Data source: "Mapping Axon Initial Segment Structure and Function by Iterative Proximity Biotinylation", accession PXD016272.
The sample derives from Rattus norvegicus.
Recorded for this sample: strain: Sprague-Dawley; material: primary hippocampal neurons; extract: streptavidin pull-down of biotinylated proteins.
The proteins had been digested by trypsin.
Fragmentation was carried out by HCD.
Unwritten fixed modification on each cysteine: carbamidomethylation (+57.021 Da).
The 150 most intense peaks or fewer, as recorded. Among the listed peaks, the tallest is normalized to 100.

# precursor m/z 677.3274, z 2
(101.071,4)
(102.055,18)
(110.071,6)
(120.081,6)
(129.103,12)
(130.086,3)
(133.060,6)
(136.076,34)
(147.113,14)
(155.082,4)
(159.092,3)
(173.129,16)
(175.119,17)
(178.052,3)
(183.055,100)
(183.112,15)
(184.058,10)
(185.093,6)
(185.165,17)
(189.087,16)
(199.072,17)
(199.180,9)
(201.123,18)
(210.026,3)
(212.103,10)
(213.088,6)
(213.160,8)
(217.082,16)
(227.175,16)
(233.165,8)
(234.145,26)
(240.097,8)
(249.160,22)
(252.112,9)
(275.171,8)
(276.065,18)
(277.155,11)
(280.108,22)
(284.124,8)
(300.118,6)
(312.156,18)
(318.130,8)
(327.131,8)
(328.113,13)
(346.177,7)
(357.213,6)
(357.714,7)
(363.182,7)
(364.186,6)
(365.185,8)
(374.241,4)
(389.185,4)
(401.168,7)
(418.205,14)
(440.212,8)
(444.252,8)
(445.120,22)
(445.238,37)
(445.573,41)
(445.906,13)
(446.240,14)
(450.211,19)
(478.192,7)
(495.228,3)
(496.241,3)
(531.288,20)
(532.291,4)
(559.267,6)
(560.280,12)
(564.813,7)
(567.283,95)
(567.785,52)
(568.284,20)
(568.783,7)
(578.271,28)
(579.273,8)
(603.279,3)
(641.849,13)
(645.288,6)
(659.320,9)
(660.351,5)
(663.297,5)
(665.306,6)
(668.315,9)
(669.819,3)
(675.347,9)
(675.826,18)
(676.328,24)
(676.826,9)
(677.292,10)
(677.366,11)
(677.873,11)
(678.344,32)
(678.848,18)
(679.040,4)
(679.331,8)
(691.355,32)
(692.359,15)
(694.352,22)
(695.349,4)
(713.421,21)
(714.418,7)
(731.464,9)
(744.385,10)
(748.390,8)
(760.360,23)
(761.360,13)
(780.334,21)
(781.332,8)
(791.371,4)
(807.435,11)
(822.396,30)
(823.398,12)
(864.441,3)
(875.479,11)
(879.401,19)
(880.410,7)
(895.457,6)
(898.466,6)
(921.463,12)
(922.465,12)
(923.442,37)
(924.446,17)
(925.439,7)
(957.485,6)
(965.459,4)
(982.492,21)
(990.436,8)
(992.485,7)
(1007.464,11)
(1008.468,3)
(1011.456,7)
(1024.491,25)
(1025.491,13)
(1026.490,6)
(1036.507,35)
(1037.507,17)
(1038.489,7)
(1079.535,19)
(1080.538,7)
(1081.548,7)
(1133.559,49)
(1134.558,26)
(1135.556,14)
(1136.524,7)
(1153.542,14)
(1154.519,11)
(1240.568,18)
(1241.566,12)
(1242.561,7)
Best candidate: ISETTMLQSGMR (near certain)
PTMs: none
Calculated monoisotopic mass: 1352.6428 Da
Precursor mass error: -1.9 ppm
Matched intensity: 22%
Bond coverage: 10 of 11
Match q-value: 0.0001
Neutral mass: 1352.640 Da
Assigned peaks: imm Q at 101.071, imm E at 102.055, a2 at 173.129, y1 at 175.119, b2-H2O at 183.112, b2 at 201.123, SET-H2O internal at 300.118, b3-H2O at 312.156, SET internal at 318.130, y6++ at 346.177, y3 at 363.182, y4 at 450.211, y5 at 578.271, y5 isotope at 579.273, b6-H2O at 645.288, b6 at 663.297, precursor-H2O++ at 668.315, y6 at 691.355, y6 isotope at 692.359, y7 at 822.396, y7 isotope at 823.398, y8 at 923.442, y8 isotope at 924.446, y9-NH3 at 1007.464, y9-NH3 isotope at 1008.468, y9 at 1024.491, y9 isotope at 1025.491, y9 2nd isotope at 1026.490, y10 at 1153.542, y11 at 1240.568, y11 isotope at 1241.566, y11 2nd isotope at 1242.561
Probably co-isolated: DTEQVDNWMSK, charge 2, m/z 676.79; its peaks: y1 at 147.113, b2 at 217.082, y2 at 234.145, y3 at 365.185, y5 at 665.306, y6 at 780.334, y7 at 879.401